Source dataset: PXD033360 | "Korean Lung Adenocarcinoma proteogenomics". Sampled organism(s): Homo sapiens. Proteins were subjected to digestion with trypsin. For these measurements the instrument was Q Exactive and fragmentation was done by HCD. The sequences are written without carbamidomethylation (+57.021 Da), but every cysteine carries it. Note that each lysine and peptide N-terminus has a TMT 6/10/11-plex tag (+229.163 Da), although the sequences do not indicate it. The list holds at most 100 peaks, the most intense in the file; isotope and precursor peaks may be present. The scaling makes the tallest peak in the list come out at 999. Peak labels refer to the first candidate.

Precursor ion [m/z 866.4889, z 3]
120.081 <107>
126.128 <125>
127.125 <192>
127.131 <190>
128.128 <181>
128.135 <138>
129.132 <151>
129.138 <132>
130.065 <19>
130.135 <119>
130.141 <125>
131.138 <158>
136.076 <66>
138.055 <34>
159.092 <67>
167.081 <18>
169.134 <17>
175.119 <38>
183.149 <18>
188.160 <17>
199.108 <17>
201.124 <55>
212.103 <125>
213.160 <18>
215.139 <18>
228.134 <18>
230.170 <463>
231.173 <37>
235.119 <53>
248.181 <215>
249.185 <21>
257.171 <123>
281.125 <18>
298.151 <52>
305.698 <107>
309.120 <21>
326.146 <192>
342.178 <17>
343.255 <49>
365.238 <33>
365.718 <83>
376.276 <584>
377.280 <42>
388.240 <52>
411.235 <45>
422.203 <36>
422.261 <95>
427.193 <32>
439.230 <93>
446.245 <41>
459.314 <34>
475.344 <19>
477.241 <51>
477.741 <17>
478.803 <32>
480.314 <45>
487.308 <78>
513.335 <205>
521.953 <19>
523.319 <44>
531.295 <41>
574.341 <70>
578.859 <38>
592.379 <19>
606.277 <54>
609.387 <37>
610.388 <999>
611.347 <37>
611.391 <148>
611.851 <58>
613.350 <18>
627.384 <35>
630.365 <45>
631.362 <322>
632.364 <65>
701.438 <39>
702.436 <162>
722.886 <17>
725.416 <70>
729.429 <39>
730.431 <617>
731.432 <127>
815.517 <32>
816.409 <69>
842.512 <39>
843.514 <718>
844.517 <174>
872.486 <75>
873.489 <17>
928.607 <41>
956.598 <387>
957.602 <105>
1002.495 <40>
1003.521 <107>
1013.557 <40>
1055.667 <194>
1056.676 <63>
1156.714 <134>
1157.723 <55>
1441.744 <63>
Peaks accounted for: 376.276 y1 +K, 513.335 y2 +H, 257.171 y2^2, 610.388 y3 +P, 305.698 y3^2, 725.416 y4 +D, 872.486 y5 +F, 1003.521 y6 +M, 1441.744 y10, 388.240 b2 +GT, 487.308 b3 +V, 574.341 b4 +S, 631.362 b5 +G, 730.431 b6 +V, 843.514 b7 +L, 956.598 b8 +L, 1055.667 b9 +V, 1156.714 b10 +T, 592.379 y3-H2O, 613.350 b5-H2O, 459.314 a3, 702.436 a6, 815.517 a7, 928.607 a8, 199.108 internal TP, 201.124 internal TV, 212.103 internal PN, 213.160 internal VL, 228.134 internal NI, 235.119 internal PH, 326.146 internal PNN, 342.178 internal NNI, 427.193 internal TPNN, 439.230 internal PNNI, 120.081 imm. F, 230.170 intact tag, 126.128 reporter ion, 127.125 reporter ion, 127.131 reporter ion, 128.128 reporter ion, 128.135 reporter ion, 129.132 reporter ion, 129.138 reporter ion, 130.135 reporter ion, 130.141 reporter ion, 131.138 reporter ion, 231.173 intact tag M+1, 377.280 y1 M+1, 611.391 y3 M+1, 632.364 b5 M+1, 731.432 b6 M+1, 844.517 b7 M+1, 873.489 y5 M+1, 957.602 b8 M+1, 1056.676 b9 M+1, 1157.723 b10 M+1
First choice: GTVSGVLLVTPNNIMFDPHK [0.99]
Mods: only the fixed ones
Molecular formula: C112[13C]8H195N27[15N]2O32S
Matched intensity: 82%
Bonds covered: 15 of 19
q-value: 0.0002
From protein: Oxidation resistance protein 1 (OXR1, Q8N573)
Precursor neutral mass: 2596.445 Da
Stretches of unproven order: G1-T2, P11-I14